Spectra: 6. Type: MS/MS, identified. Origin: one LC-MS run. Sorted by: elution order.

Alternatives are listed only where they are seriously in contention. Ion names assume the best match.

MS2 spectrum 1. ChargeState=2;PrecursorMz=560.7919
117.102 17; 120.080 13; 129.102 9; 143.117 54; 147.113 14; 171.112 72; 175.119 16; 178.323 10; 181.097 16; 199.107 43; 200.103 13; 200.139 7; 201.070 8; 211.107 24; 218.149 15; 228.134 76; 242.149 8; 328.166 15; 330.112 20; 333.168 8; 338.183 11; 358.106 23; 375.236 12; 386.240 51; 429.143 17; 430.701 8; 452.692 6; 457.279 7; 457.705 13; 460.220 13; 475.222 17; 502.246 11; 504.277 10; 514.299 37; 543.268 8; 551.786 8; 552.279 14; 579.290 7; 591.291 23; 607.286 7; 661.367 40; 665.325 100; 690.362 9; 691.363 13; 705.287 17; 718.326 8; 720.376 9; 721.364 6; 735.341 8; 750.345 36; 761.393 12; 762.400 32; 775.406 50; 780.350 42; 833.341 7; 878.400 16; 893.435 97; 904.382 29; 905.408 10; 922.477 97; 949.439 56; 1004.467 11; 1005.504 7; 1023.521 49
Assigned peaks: y1 147.113, y2 218.149, y4 386.240, y5 457.279, y6 514.299, y7 661.367, y8 775.406, y9 922.477, y10 1023.521, b2 199.107, b4 460.220, b5 607.286, b7 735.341, y1-H2O 129.102, y2-H2O 200.139, y10-H2O 1005.504, b2-H2O 181.097, b3-H2O 328.166, b7-NH3 718.326, a2 171.112, a5 579.290, precursor-H2O++ 551.786, precursor-NH3++ 552.279, F immonium 120.080
Match: PTFNFGAPAAK (prob. 0.99)
Precursor mass error: -1.8 ppm
Source protein: Uncharacterized protein (FGENESH: predicted gene_5.228, A0A0K3CE23)
Residues whose order the peaks leave open: P8-A9

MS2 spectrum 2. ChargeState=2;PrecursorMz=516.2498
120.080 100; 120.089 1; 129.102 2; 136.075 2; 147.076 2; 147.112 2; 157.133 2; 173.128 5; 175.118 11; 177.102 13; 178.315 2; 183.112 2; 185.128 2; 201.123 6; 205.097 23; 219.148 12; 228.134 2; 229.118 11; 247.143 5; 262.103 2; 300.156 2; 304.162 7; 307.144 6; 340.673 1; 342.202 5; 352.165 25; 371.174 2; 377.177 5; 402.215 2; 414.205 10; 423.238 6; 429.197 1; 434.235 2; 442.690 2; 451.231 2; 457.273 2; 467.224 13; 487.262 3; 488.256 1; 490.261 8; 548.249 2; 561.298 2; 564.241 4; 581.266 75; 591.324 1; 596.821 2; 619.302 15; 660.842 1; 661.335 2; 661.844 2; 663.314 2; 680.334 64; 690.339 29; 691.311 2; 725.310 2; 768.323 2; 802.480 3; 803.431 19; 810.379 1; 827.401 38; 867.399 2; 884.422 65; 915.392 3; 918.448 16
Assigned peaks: y1 175.118, y2 304.162, y3 467.224, y4 581.266, y5 680.334, y5++ 340.673, y6 827.401, y6++ 414.205, y7 884.422, b2 205.097, b3 352.165, b4 451.231, y4-NH3 564.241, y5-NH3 663.314, y6-NH3 810.379, y7-NH3 867.399, b5-NH3 548.249, a2 177.102, a4 423.238, int(FV-CO) 219.148, int(FV) 247.143, F immonium 120.080, Y immonium 136.075
Match: FGFVNYER (prob. 0.99)
Precursor mass error: -2.1 ppm
Specificity: one end was not made by the enzyme
Residues whose order the peaks leave open: none

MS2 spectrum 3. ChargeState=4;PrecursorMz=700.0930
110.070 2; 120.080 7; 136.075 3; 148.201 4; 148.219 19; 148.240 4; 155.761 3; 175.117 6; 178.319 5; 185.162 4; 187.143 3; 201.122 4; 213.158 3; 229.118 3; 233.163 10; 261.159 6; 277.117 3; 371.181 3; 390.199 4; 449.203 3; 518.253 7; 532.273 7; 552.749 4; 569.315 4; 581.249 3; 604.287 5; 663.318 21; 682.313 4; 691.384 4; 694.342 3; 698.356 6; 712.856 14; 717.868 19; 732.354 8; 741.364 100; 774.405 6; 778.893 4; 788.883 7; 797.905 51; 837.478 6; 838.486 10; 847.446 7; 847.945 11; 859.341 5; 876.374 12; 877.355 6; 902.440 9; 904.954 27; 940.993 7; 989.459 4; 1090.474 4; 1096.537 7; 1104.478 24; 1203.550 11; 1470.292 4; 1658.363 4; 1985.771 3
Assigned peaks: y1 175.117, y5 569.315, y6 698.356, y8 902.440, y10 1096.537, y12++ 663.318, y13++ 712.856, y14++ 741.364, y15++ 797.905, y15+++ 532.273, y16++ 847.446, y17++ 904.954, b2 261.159, b3 390.199, b4 518.253, b7 876.374, b8 989.459, b9 1104.478, b10 1203.550, y11-NH3++ 604.287, y14-H2O++ 732.354, b7-NH3 859.341, a2 233.163, int(VI-CO) 185.162, int(VT) 201.122, int(VI) 213.158, int(ID) 229.118, int(FE) 277.117, H immonium 110.070, F immonium 120.080, y16++ M+1 847.945
Match: IFEQDENIDVIGVTQGHGFEGVTHR (prob. 0.99)
Precursor mass error: -1.4 ppm
Specificity: one end was not made by the enzyme
Residues whose order the peaks leave open: I1-F2, D5-N7, T14-Q15, G16-H17, G18-F19, G21-H24

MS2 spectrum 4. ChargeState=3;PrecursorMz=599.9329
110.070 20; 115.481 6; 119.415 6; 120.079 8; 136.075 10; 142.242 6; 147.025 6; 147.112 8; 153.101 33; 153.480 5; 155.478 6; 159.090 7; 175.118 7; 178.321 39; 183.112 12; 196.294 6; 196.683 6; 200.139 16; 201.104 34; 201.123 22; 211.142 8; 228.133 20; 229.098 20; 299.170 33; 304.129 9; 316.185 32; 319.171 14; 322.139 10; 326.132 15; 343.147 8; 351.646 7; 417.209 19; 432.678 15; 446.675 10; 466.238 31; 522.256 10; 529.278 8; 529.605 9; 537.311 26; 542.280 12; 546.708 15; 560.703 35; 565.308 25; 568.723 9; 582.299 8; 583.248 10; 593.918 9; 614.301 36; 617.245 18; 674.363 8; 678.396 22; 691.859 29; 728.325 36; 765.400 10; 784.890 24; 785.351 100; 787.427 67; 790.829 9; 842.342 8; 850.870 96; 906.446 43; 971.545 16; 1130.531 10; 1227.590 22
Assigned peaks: y1 175.118, y3 319.171, y4 466.238, y5 565.308, y6 678.396, y7 906.446, y8++ 522.256, y9 1130.531, y10 1227.590, y10++ 614.301, y11++ 728.325, y12++ 785.351, y13++ 850.870, b2 229.098, b3 343.147, b7++ 446.675, b8++ 560.703, b9++ 617.245, y13-NH3++ 842.342, a2 201.104, H immonium 110.070, F immonium 120.079
Match: PMNC(nem)PSHC(nem)LVFGSR (prob. 0.99)
Precursor mass error: -1.6 ppm
Residues whose order the peaks leave open: G12-S13

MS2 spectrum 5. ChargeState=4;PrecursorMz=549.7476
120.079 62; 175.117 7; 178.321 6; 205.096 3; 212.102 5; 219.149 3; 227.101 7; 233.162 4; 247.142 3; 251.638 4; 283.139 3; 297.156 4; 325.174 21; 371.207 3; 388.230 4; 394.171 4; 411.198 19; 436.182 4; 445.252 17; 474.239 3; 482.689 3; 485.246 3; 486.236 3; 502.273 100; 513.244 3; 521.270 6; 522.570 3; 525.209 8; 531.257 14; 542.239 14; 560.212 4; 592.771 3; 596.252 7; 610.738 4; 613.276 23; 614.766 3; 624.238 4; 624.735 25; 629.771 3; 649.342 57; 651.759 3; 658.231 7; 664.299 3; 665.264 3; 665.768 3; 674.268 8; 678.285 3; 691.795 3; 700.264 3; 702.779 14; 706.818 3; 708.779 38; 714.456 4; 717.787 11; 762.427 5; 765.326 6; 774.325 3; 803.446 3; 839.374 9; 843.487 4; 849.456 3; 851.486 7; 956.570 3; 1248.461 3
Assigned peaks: y1 175.117, y3 388.230, y4 445.252, y5 502.273, y5++ 251.638, y6 649.342, y6++ 325.174, y7 762.427, y8 849.456, y12++ 629.771, b2 212.102, b3 283.139, b4 411.198, b5 542.239, b6 613.276, b8 839.374, b12 1248.461, y3-NH3 371.207, y5-NH3 485.246, b4-NH3 394.171, b5-NH3 525.209, b6-NH3 596.252, int(FG) 205.096, int(PE) 227.101, int(PAQ) 297.156, F immonium 120.079
Match: NPAQMAPEVGAEVSLFGGNVR with an iron(III) ion in place of three protons (+52.911 Da) (unlocalised) (prob. 0.90)

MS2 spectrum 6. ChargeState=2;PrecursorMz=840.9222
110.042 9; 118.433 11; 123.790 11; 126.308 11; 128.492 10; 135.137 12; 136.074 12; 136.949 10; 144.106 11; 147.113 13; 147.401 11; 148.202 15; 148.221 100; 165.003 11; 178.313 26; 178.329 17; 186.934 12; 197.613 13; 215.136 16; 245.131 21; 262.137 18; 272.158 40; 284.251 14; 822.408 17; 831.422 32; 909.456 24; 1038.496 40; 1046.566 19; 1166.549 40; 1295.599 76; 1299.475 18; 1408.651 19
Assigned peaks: y1 147.113, y2 262.137, y7 909.456, y8 1038.496, y9 1166.549, y10 1295.599, b3 272.158, precursor-H2O++ 831.422, int(TL) 215.136, Y immonium 136.074
Match: LGTLEQEYEELLDK isolated at M+1 (prob. 0.99)
Residues whose order the peaks leave open: L1-T3, Y8-L12

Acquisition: The study's record names Yarrowia lipolytica and Rhodotorula toruloides. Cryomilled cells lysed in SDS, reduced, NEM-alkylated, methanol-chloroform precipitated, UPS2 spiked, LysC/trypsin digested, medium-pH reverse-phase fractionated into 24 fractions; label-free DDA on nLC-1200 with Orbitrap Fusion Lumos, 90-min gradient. Proteins were digested with trypsin. Acquired with HCD fragmentation.